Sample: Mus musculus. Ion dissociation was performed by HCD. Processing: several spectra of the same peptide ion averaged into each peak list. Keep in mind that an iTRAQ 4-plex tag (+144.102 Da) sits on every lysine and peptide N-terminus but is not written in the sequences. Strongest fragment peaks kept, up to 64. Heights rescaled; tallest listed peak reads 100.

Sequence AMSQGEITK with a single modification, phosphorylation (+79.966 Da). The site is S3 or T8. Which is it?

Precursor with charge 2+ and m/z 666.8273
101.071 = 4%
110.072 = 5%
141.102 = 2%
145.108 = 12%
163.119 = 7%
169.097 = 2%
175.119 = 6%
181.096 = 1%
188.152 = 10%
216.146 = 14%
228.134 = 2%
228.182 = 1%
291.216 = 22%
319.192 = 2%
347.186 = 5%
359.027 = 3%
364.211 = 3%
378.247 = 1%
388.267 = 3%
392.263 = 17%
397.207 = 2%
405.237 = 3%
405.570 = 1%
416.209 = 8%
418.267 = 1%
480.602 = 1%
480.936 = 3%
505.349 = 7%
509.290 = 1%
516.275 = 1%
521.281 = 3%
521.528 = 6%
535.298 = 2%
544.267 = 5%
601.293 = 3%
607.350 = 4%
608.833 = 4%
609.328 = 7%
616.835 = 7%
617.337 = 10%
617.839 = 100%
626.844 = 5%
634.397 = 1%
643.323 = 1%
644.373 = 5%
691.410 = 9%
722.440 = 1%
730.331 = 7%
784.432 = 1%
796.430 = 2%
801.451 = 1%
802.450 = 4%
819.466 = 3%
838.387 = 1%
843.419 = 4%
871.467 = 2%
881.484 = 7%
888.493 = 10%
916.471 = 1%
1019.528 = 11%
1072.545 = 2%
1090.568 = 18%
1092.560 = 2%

Answer: S3 (AMS(+79.97)QGEITK). Ion evidence (y2 at 392.263, y3 at 505.349 and y5 at 691.410) fits S3, not T8.

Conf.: near certain, 99%
Explained peaks:
| m/z | ion |
|---|---|
| 101.071 | imm Q |
| 145.108 | intact tag |
| 188.152 | a1 |
| 216.146 | b1 |
| 291.216 | y1 |
| 319.192 | a2 |
| 347.186 | b2 |
| 392.263 | y2 |
| 416.209 | b3-H3PO4 |
| 505.349 | y3 |
| 544.267 | b4-H3PO4 |
| 601.293 | b5-H3PO4 |
| 617.839 | parent-H3PO4(2+) |
| 634.397 | y4 |
| 691.410 | y5 |
| 730.331 | b6-H3PO4 |
| 801.451 | y6-H2O |
| 802.450 | y6-NH3 |
| 819.466 | y6 |
| 843.419 | b7-H3PO4 |
| 888.493 | y7-H3PO4 |
| 1019.528 | y8-H3PO4 |